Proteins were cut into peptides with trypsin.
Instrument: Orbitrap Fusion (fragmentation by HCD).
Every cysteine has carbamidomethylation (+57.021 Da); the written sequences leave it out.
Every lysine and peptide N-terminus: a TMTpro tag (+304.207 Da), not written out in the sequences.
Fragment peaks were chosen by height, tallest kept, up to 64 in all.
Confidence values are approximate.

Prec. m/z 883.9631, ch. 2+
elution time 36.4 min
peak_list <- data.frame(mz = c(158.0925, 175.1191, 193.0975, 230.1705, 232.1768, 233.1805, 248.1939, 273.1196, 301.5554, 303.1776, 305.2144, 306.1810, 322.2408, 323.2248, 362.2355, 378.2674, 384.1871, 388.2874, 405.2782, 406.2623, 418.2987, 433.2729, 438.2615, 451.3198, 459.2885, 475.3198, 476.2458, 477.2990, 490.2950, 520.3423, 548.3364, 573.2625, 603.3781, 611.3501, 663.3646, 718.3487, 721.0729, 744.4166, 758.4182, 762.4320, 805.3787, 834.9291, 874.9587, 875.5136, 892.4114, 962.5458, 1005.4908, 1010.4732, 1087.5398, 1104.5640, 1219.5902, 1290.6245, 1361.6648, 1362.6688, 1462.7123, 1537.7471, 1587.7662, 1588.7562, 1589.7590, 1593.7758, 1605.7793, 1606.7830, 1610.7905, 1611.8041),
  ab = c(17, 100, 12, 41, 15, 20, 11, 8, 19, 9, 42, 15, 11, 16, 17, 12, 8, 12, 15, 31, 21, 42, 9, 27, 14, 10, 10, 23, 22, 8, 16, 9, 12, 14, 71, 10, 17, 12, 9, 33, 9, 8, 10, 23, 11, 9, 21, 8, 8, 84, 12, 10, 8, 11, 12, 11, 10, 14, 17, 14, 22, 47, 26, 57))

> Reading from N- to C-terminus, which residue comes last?
The residue is arginine (R).

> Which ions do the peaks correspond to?
ion	m/z
y1 +R	175.1191
y4 +SVD	476.2458
y7 +GAN	718.3487
y8 +S	805.3787
y9 +S	892.4114
y10 +L	1005.4908
y11 +V	1104.5640
y12 +D	1219.5902
y13 +A	1290.6245
y14 +A	1361.6648
b1 +T	406.2623
b2 +A	477.2990
b3 +A	548.3364
b4 +D	663.3646
b5 +V	762.4320
b6 +L	875.5136
b7 +S	962.5458
y1-NH3	158.0925
y2-NH3	273.1196
y5-NH3	573.2625
y11-NH3	1087.5398
b2-H2O	459.2885
b5-H2O	744.4166
a1	378.2674
a3	520.3423
precursor-H2O 2+	874.9587
cleaved tag	305.2144
y14 isotope	1362.6688

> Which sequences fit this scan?
TAADVLSSGANSVDR
Assignment confidence: 99%

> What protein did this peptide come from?
ubiquitinyl hydrolase 1 (Otud4, A0ABK0LA32), residues 993 to 1007.

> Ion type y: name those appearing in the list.
y1, y4, y7, y8, y9, y10, y11, y12, y13 and y14.

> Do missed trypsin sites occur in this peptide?
Count: 0.